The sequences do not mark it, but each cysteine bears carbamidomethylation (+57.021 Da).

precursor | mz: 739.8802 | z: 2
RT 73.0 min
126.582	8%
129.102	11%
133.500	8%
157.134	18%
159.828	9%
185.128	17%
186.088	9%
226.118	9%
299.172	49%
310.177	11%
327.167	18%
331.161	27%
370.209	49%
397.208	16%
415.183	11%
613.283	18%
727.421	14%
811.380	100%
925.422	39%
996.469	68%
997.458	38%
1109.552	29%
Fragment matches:
310.18: y2
397.21: y3
613.28: y5
811.38: y7
925.42: y8
996.47: y9
1109.55: y10
185.13: b2
299.17: b3
370.21: b4
129.10: y1-H2O
157.13: a2
186.09: int. NA
415.18: int. PTTN[+0.9840]
Suggested sequence: AINALANPTTN[+0.9840]SYK
Assignment confidence: 98%
Chemical formula: C64H103N17O23
Theoretical neutral mass: 1477.7413 Da
Share of listed intensity explained: 78%
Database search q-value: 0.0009
Precursor neutral mass: 1477.746 Da

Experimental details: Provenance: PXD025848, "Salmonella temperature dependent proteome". Biological source: Salmonella enterica subsp. enterica serovar Typhimurium str. 14028S. Conditions of this sample: strain: 14028s (NCTC 12023); genotype: wild type; material: whole cell lysate; treatment: growth temperature 20 °C; medium: LB medium. enzyme=trypsin. The instrument used was Q Exactive.